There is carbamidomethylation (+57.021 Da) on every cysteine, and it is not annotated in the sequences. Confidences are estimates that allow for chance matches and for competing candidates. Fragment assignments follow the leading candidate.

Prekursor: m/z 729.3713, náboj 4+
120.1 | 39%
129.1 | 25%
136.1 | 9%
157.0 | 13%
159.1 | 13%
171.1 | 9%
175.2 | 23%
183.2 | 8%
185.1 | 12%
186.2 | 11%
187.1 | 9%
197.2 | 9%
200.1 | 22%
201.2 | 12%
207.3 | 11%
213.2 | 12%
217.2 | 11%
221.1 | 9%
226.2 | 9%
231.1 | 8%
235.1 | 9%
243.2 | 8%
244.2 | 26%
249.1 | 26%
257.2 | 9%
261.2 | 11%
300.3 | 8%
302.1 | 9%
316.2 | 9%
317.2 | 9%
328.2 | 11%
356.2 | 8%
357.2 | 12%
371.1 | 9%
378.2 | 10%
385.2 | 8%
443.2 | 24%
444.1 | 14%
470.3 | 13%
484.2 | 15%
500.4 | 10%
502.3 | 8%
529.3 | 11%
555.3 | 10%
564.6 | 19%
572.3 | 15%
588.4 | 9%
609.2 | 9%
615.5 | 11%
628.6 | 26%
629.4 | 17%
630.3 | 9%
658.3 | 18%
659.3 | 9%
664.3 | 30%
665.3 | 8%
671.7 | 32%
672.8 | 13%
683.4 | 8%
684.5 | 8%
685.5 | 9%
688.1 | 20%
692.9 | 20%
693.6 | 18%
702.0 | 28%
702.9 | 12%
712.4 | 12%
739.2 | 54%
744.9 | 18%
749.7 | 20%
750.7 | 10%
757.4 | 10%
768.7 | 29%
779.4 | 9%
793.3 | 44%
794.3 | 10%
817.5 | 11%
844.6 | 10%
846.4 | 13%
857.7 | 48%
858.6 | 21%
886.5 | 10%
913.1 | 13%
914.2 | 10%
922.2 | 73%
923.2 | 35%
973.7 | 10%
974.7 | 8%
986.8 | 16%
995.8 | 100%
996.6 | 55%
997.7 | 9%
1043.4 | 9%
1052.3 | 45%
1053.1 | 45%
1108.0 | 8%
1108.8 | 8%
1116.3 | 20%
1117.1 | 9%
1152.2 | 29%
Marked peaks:
120.1 immonium F
175.2 y1
221.1 a2
231.1 b2-H2O
249.1 b2
378.2 b3
628.6 y6
664.3 y17+++
683.4 b6
692.9 y12++
749.7 y13++
793.3 y14++
857.7 y15++
922.2 y16++
995.8 y17++
1052.3 y18++
1116.3 y19++
Candidate peptides: {"M[Oxidation]TESFAQLFEESLKEIETRPGSIVR via the M+1 peak": "low", "M[Oxidation]TESFAQ[Deamidated]LFEESLKEIETRPGSIVR": "very low"}
Precursor neutral mass: 2913.456 Da (M+1 peak)

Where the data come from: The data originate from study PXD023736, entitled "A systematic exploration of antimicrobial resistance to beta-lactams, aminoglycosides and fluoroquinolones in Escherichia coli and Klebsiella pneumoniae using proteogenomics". The specimen is from Escherichia coli. Conditions of this sample: material: cell pellet; medium: Mueller-Hinton II broth; time: overnight culture. Digest: trypsin. These are HCD spectra acquired on Orbitrap Fusion Lumos. Low-resolution MS/MS; allow 0.5 m/z on fragment masses.